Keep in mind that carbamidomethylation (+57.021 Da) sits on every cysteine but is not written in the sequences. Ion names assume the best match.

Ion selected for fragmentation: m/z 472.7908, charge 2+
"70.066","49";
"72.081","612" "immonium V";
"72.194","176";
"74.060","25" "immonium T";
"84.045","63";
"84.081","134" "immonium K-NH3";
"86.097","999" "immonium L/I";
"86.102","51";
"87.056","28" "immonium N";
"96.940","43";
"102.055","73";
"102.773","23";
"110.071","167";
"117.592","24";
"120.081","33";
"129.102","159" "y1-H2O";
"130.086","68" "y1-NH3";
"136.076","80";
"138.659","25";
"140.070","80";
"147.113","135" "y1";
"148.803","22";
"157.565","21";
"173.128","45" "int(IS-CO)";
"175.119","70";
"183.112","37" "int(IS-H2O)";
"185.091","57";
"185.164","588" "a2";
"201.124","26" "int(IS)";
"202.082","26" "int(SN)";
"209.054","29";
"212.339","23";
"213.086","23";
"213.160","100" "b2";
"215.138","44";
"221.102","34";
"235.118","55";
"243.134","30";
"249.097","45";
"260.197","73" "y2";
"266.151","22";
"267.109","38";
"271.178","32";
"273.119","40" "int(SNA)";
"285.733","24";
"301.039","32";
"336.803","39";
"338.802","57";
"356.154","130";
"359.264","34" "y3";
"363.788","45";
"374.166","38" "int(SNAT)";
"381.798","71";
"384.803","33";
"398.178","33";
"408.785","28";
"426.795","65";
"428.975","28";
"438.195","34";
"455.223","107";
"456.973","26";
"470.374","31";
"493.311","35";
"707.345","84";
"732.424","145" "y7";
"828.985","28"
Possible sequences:
1. VISNATVIK (90%)
Modifications: none
Elemental formula: C42H77N11O13
Backbone bonds with an ion: 4 of 8
Species: Nitrospira moscoviensis

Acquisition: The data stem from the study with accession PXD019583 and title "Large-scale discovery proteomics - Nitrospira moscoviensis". Sample organism: Nitrospira moscoviensis. The sample: run type: fraction series; strain: M-1; genome: NZ_CP011801.1; material: cells; medium: NOB mineral salts medium with nitrite; setting: membrane bioreactor, steady state; extract: soluble protein fraction, high pH reversed-phase fractionated; fraction: high pH fraction 8. Enzyme: trypsin. Measurements were performed with Q Exactive as the instrument.